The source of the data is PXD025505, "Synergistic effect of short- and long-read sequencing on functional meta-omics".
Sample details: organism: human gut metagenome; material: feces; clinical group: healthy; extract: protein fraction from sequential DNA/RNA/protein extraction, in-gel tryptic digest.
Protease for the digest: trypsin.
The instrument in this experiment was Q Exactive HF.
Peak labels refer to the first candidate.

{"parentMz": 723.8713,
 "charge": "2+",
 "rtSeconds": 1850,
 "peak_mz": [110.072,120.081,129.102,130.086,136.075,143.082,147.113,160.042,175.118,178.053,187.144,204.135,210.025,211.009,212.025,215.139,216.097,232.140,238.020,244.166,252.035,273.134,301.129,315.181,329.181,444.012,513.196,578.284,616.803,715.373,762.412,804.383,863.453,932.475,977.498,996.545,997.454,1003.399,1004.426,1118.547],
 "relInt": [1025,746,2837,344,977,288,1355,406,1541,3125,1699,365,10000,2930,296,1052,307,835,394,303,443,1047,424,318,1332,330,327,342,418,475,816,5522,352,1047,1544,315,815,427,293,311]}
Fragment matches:
175.118: y1 +R
232.140: y2 +G
578.284: y6
804.383: y8 +PE
932.475: y9 +K
1118.547: y10 +W
616.803: y11^2+ +N
215.139: b2 +TI
329.181: b3 +N
315.181: y3-H2O
187.144: a2
216.097: GTG internal
Best match: TINWKPESTGTGR 99%
Molecular formula: C62H99N19O21
Explained intensity: 31%
Cleavages seen: 7 of 12
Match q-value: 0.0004